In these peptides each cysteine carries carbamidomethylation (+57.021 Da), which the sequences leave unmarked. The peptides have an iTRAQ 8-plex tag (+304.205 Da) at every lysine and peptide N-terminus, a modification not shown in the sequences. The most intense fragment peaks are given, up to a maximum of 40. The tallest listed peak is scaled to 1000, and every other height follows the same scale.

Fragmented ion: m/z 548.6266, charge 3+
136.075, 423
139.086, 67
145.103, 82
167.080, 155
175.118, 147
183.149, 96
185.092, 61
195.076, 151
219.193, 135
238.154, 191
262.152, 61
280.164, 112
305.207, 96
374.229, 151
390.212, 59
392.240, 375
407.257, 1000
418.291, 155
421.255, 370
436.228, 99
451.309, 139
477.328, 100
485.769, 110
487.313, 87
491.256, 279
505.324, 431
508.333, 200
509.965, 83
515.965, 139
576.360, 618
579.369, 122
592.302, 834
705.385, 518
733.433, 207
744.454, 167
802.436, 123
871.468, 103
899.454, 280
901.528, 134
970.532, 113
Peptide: SLAVS(ph)PLTTQSR
Reliability: near certain, 99%
Modifications: phosphorylation on S5
Chemical formula: C60[13C]7H119N19[15N]O25P
Precursor mass error: -1.1 ppm
Share of listed intensity explained: 50%
Bonds covered: 10 of 11
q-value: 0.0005
Taxon: Phaeodactylum tricornutum
Residues whose order the peaks leave open: V4-S5
Explained peaks:
175.118 y(1)
262.152 y(2)
390.212 y(3)
491.256 y(4)
592.302 y(5)
705.385 y(6)
802.436 y(7)
392.240 b(1)
505.324 b(2)
576.360 b(3)
871.468 y(8)-H3PO4
436.228 y(8)-H3PO4^2
970.532 y(9)-H3PO4
485.769 y(9)-H3PO4^2
487.313 b(2)-H2O
744.454 b(5)-H3PO4
477.328 a(2)
515.965 precursor-H3PO4^3

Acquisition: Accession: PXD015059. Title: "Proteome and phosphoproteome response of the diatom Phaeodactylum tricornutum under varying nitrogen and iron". Sample: Phaeodactylum tricornutum. Conditions of this sample: material: cells. The protease used was trypsin. Acquisition instrument: LTQ Orbitrap Velos.